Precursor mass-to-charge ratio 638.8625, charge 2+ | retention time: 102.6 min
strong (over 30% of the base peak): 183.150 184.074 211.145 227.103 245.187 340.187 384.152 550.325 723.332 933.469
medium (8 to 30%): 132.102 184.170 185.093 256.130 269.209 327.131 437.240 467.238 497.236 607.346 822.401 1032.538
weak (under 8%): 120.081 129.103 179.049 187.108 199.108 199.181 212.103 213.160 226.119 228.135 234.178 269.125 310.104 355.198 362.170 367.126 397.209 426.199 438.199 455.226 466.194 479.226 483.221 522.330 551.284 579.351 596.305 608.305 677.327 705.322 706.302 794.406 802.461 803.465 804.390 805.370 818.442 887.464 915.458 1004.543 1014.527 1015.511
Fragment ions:
- 132.102: y1 +L
- 245.187: y2 +L
- 211.145: b2 +PI
- 437.240: b4 +PE
- 550.325: b5 +L
- 607.346: b6 +G
- 818.442: b8 +PN
- 933.469: b9 +D
- 1032.538: b10 +V
- 915.458: b9-18
- 1014.527: b10-18
- 1015.511: b10-17
- 183.150: a2
- 522.330: a5
- 579.351: a6
- 1004.543: a10
- 199.108: int PE-28
- 212.103: int PN
- 213.160: int VL
- 227.103: int PE
- 269.125: int GPN
- 327.131: int PND
- 340.187: int IPE
- 384.152: int GPND
- 397.209: int PELG
- 426.199: int PNDV
- 608.305: int PELGPN
Best match: PIPELGPNDVLL
How sure: very strong
Elemental formula: C59H97N13O18 | Precursor error: +2.3 ppm | Cleavages seen: 8 of 11 | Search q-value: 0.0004

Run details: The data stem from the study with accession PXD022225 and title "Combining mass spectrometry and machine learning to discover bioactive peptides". Sample: Mus musculus. Measurement was carried out with no protease digestion. Ions fragmented via HCD.